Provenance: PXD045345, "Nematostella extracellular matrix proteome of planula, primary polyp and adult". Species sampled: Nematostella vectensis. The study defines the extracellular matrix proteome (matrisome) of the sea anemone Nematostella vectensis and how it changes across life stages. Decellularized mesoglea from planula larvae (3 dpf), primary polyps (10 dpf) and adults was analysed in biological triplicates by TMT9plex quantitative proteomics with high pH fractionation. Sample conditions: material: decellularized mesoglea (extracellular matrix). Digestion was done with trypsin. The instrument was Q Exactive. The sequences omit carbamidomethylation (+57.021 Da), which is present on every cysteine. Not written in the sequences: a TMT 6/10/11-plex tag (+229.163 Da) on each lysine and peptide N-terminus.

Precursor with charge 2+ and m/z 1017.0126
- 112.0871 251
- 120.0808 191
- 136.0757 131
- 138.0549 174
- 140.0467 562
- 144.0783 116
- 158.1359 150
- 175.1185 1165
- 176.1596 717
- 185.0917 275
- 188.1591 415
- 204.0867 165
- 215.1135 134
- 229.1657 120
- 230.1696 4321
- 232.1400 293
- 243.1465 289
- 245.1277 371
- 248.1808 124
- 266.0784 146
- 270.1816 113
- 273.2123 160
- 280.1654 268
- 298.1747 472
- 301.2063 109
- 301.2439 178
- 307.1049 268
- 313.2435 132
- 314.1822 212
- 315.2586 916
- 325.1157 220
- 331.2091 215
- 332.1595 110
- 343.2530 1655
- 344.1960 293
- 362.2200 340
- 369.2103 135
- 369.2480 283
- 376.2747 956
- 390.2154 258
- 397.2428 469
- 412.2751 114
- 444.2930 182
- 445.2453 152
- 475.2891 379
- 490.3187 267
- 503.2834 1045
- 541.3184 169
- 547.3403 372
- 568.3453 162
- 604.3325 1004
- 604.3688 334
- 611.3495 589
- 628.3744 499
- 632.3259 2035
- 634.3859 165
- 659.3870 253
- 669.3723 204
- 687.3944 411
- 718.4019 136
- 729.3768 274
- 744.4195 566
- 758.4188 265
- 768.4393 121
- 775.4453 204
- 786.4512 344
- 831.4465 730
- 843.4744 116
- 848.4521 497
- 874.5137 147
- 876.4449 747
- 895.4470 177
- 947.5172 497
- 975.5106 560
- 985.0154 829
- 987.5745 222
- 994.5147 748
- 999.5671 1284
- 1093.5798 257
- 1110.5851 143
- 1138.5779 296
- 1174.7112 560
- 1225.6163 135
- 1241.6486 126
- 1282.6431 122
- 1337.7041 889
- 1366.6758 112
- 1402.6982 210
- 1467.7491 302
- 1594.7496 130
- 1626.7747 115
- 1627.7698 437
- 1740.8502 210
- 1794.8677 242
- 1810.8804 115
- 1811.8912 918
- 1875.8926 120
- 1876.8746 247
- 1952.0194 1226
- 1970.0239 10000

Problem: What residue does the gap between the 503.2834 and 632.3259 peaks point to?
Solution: Gap of 129.0425 observed, consistent with residue mass 129.0426 for glutamate (E).

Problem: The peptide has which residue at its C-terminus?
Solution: Lysine (K)

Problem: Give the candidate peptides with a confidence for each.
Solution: {"LCEPFVYSGM[Oxidation]GGNK": "99%"}

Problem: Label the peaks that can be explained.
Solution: imm(F) 120.0808; imm(Y) 136.0757; cleaved tag 230.1696; a1+ 315.2586; b1+ 343.2530; PFV internal 344.1960; y1+ 376.2747; a2+ 475.2891; y2+ 490.3187; b2+ 503.2834; y3+ 547.3403; a3+ 604.3325; b3+ 632.3259; y5-CH4SO+ 687.3944; b4+ 729.3768; y6-CH4SO+ 744.4195; y7-CH4SO+ 831.4465; a5+ 848.4521; b5+ 876.4449; y7+ 895.4470; a6+ 947.5172; b6+ 975.5106; parent-CH4SO++ 985.0154; y8-CH4SO+ 994.5147; y9-CH4SO+ 1093.5798; a7+ 1110.5851; b7+ 1138.5779; b8+ 1225.6163; b9+ 1282.6431; y11-CH4SO+ 1337.7041; y13-CH4SO+ 1626.7747

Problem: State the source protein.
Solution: BPTI/Kunitz inhibitor domain-containing protein (NEMVEDRAFT_v1g49454, A7SCV2), residues 26 to 39.

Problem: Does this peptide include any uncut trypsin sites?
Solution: No site was missed.